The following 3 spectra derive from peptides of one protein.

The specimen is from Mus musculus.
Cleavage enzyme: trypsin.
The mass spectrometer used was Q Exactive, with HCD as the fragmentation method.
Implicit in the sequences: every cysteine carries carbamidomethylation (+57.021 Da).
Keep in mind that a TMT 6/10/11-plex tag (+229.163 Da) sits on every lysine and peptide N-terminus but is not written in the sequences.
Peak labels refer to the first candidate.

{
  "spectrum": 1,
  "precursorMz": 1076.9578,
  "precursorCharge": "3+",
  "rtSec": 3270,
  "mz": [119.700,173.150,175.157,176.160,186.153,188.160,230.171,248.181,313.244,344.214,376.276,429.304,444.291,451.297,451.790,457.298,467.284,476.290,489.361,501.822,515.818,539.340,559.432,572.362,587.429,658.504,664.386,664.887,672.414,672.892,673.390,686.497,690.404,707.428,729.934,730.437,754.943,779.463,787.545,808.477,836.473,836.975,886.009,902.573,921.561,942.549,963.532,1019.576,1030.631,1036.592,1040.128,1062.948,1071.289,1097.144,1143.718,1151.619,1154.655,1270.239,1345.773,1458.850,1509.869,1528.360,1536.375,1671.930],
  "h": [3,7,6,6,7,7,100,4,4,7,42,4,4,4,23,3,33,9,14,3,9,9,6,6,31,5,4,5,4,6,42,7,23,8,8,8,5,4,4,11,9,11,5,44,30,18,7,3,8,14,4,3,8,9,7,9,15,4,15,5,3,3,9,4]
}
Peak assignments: 376.276 is y1, 489.361 is y2, 707.428 is y3, 808.477 is y4, 921.561 is y5, 1036.592 is y6, 1151.619 is y7, 754.943 is y8++, 1671.930 is y9, 836.473 is y9++, 886.009 is y10++, 942.549 is y11++, 587.429 is b1, 686.497 is b2, 787.545 is b3, 902.573 is b4, 451.790 is b4++, 1030.631 is b5, 515.818 is b5++, 1143.718 is b6, 572.362 is b6++, 1345.773 is b8, 673.390 is b8++, 1458.850 is b9, 729.934 is b9++, 779.463 is b10++, 1097.144 is b13++, 1154.655 is b14++, 690.404 is y3-NH3, 664.386 is b8-H2O++, 559.432 is a1, 658.504 is a2, 1071.289 is prec-NH3+++, 230.171 is cleaved tag, 664.887 is b8-H2O++ isotope, 730.437 is b9++ isotope, 836.975 is y9++ isotope
Proposed peptides: {"KVTDQISDIVYKDDLTW(+31.99)LK": "90%"}

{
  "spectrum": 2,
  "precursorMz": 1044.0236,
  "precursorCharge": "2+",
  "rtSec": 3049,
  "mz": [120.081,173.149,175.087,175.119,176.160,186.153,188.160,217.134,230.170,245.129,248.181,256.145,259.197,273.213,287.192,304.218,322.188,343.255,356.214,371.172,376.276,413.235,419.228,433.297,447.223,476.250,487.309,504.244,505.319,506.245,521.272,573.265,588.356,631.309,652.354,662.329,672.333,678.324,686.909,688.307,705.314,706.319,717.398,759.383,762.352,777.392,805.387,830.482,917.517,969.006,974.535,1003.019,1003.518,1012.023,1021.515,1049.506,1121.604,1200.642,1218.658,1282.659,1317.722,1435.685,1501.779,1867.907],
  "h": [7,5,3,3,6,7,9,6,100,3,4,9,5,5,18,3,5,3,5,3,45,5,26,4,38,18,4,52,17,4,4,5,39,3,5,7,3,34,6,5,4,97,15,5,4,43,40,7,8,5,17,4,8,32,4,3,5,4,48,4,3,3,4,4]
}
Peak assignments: 376.276 is y1, 505.319 is y2, 652.354 is y3, 1282.659 is y9, 287.192 is b1, 447.223 is b2, 504.244 is b3, 706.319 is b4, 805.387 is b5, 1049.506 is b7, 1435.685 is b11, 487.309 is y2-H2O, 588.356 is y3-CH4SO, 717.398 is y4-CH4SO, 830.482 is y5-CH4SO, 917.517 is y6-CH4SO, 974.535 is y7-CH4SO, 1021.515 is y7-NH3, 1121.604 is y8-CH4SO, 1218.658 is y9-CH4SO, 1317.722 is y10-CH4SO, 688.307 is b4-H2O, 259.197 is a1, 419.228 is a2, 476.250 is a3, 678.324 is a4, 777.392 is a5, 1012.023 is prec-CH4SO++, 217.134 is PF-CO internal, 245.129 is PF internal, 631.309 is PFGSLE internal, 120.081 is imm(F), 230.170 is cleaved tag
Proposed peptides: {"GCGW(+15.99)VPFGSLEM(+15.99)EK": "90%"}

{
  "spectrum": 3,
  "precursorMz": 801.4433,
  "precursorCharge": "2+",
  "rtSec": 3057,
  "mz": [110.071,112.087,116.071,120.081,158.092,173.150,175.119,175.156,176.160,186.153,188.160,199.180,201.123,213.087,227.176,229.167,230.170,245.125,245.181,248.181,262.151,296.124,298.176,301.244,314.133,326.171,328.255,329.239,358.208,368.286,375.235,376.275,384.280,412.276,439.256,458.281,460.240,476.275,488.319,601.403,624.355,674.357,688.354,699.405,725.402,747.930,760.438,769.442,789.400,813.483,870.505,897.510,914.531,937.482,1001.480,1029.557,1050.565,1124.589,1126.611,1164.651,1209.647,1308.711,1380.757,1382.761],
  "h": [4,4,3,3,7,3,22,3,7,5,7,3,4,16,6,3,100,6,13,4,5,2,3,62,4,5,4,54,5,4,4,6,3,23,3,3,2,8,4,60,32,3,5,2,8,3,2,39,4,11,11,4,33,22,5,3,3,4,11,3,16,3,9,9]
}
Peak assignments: 175.119 is y1, 262.151 is y2, 375.235 is y3, 488.319 is y4, 601.403 is y5, 813.483 is y7, 914.531 is y8, 1029.557 is y9, 1126.611 is y10, 329.239 is b1, 476.275 is b2, 688.354 is b4, 789.400 is b5, 1001.480 is b7, 158.092 is y1-NH3, 245.125 is y2-NH3, 358.208 is y3-NH3, 699.405 is y6-NH3, 897.510 is y8-NH3, 412.276 is b2-CH4SO, 624.355 is b4-CH4SO, 725.402 is b5-CH4SO, 937.482 is b7-CH4SO, 1050.565 is b8-CH4SO, 1209.647 is b9-H2O, 301.244 is a1, 769.442 is prec-CH4SO++, 199.180 is IL-CO internal, 201.123 is LS internal, 213.087 is PD internal, 227.176 is IL internal, 296.124 is PDT-H2O internal, 314.133 is PDT internal, 326.171 is PDI internal, 439.256 is PDIL internal, 112.087 is imm(R-NH3), 230.170 is cleaved tag
Proposed peptides: {"VM(+15.99)PDTPDILLSR": "99%"}

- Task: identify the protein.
  Nebulin (Neb, A0A571BF58).